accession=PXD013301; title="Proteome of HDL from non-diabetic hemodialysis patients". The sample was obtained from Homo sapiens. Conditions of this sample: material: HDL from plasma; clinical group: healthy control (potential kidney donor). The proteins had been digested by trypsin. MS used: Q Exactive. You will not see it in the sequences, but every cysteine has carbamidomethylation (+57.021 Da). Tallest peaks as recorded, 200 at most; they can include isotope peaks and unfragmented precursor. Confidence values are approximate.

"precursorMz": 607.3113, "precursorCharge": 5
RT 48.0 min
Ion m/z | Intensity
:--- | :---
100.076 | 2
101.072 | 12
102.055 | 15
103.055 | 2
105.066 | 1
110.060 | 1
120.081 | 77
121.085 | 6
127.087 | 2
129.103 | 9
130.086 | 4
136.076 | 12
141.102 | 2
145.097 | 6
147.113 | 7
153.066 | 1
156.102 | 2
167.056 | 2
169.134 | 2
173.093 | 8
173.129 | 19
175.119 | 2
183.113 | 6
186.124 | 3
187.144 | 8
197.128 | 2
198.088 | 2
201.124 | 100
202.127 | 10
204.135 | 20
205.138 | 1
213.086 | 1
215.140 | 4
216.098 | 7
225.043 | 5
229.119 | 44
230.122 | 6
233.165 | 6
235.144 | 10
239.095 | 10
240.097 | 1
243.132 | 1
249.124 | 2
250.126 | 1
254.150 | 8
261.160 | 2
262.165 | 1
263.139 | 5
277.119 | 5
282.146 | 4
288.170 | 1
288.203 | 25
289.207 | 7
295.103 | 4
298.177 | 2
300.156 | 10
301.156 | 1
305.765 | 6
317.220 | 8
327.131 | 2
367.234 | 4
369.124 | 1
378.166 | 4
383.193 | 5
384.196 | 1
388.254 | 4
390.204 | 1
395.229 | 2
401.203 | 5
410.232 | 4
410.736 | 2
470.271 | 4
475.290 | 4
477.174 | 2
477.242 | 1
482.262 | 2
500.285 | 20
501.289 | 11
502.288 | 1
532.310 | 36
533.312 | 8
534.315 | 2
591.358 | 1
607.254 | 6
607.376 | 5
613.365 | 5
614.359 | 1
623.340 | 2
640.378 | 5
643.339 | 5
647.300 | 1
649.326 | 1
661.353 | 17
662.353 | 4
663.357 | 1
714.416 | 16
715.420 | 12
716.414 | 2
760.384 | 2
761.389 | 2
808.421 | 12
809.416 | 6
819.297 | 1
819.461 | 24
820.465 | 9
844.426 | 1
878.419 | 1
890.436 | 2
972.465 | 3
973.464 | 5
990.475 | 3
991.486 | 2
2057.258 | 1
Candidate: DLATVYVDVLKDSGRDYVSQFEGSALGK - very likely
PTMs: none; Formula: C134H210N34O46; Theoretical neutral mass: 3031.5138 Da; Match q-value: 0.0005; Protein match: Apolipoprotein A-I (APOA1, P02647); Residues whose order the peaks leave open: D1-L2, V5-Q20
Explained peaks:
mz,ion
201.124,a2
120.081,immonium F
229.119,b2
532.310,y6
204.135,y2
661.353,y7
102.055,immonium E
808.421,y8
136.076,immonium Y
101.072,immonium Q
202.127,a2 isotope
300.156,b3
235.144,VY-CO internal
129.103,y1-H2O
317.220,y3
173.093,AT internal
533.312,y6 isotope
147.113,y1
216.098,SQ internal
121.085,immonium F isotope
230.122,b2 isotope
145.097,AT-CO internal
643.339,y7-H2O
263.139,VY internal
277.119,FE internal
401.203,b4
383.193,b4-H2O
662.353,y7 isotope
130.086,y1-NH3
388.254,y4
475.290,y5
378.166,YVD internal
282.146,b3-H2O
186.124,y2-H2O
198.088,SQ-H2O internal
482.262,b5-H2O
534.315,y6 2nd isotope
249.124,FE-CO internal
663.357,y7 2nd isotope
205.138,y2 isotope
384.196,b4-H2O isotope
Another precursor seems to contribute: FLEQELETITIPDLR [z=3] - y1 175.119, b2 261.160, y2 288.203, b3 390.204, y4 500.285, y5 613.365, b5 647.300, y6 714.416, b6 760.384, b8 990.475